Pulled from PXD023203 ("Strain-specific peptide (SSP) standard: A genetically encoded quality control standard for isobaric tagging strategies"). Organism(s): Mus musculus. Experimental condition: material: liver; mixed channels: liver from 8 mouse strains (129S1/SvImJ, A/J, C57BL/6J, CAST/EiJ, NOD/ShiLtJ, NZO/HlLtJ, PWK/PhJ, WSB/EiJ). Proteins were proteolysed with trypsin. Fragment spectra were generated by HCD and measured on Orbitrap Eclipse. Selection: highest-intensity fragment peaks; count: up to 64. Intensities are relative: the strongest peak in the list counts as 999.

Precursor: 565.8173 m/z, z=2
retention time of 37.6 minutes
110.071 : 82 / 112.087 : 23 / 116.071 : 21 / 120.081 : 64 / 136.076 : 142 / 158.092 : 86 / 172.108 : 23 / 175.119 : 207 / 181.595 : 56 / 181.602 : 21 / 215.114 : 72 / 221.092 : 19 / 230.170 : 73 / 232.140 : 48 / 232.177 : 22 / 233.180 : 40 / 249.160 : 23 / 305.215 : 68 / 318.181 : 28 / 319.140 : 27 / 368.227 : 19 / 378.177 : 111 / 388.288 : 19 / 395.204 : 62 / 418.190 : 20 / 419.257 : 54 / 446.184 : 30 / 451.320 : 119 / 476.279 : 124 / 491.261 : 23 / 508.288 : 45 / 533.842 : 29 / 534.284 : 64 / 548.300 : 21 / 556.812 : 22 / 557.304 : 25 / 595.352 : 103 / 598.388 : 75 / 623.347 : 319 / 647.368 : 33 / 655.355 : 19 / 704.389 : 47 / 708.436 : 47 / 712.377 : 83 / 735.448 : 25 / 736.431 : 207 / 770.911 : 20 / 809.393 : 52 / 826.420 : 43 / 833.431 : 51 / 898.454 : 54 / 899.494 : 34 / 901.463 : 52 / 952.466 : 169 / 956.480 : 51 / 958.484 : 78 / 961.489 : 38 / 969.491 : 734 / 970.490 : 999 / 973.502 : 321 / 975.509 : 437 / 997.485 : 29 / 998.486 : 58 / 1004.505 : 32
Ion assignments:
mz,ion
175.119,y_1
232.140,y_2
395.204,y_3
508.288,y_4
655.355,y_5
712.377,y_6
419.257,b_1
476.279,b_2
623.347,b_3
736.431,b_4
899.494,b_5
158.092,y_1-NH3
215.114,y_2-NH3
378.177,y_3-NH3
491.261,y_4-NH3
595.352,a_3
708.436,a_4
556.812,precursor-H2O++
557.304,precursor-NH3++
318.181,internal-GFI
112.087,immonium R-NH3
120.081,immonium F
136.076,immonium Y
305.215,whole tag
Proposed sequence: [TMTpro]-NGFIYGR
How sure: 0.99
Mods: a TMTpro tag on the N-terminus | Formula: C46[13C]7H80N12[15N]2O13 | Theoretical neutral mass: 1129.6205 Da | Precursor error: -0.4 ppm | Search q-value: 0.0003 | From protein: N-fatty-acyl-amino acid synthase/hydrolase PM20D1 (Pm20d1, Q8C165) | Location: 147-153 | Organism: Mus musculus | Neutral mass: 1129.620 Da | Order not fixed by the main ion series: none